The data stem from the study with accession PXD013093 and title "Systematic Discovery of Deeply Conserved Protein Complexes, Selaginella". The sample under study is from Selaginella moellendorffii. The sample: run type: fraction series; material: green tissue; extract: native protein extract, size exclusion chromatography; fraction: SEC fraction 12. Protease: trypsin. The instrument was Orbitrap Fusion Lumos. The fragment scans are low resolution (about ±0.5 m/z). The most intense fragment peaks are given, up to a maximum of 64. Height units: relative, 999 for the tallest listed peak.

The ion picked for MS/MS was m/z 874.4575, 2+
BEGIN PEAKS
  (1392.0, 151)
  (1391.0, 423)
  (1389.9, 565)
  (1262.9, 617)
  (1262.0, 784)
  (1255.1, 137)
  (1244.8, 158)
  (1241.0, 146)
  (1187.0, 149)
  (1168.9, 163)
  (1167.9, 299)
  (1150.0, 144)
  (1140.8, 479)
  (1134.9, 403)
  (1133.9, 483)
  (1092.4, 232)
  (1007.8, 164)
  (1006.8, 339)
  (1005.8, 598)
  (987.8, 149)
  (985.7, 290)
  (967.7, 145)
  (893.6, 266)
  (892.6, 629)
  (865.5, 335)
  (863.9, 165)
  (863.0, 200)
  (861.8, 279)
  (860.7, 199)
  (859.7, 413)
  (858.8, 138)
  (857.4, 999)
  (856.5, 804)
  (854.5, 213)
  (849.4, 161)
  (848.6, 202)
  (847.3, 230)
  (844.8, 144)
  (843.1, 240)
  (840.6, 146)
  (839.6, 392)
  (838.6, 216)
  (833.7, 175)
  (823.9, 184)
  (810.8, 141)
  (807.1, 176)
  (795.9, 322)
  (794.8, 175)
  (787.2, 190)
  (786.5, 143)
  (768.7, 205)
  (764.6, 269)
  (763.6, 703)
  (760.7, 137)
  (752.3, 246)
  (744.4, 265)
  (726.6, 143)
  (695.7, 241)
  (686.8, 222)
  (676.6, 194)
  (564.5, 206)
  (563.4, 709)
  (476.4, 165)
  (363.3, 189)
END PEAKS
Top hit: ASSIQQQLESLSLSEK
Confidence in the match: high
Modifications: none | Share of listed intensity explained: 58% | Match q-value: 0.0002 | Stretches of unproven order: A1-S2, S14-K16
Peaks accounted for: 363.3 is y3 +SEK, 476.4 is y4 +L, 563.4 is y5 +S, 676.6 is y6 +L, 763.6 is y7 +S, 892.6 is y8 +E, 1005.8 is y9 +L, 1133.9 is y10 +Q, 1262.0 is y11 +Q, 1389.9 is y12 +Q, 695.7 is y12(2+), 752.3 is y13(2+) +I, 795.9 is y14(2+) +S, 856.5 is b8, 985.7 is b9 +E, 726.6 is b7-NH3, 838.6 is b8-H2O, 967.7 is b9-H2O, 1167.9 is b11-H2O, 1244.8 is y11-NH3 or a12, 865.5 is precursor-H2O(2+), 564.5 is y5 isotope, 764.6 is y7 isotope, 893.6 is y8 isotope, 1006.8 is y9 isotope, 1134.9 is y10 isotope, 1168.9 is b11-H2O isotope, 1262.9 is y11 isotope, 1391.0 is y12 isotope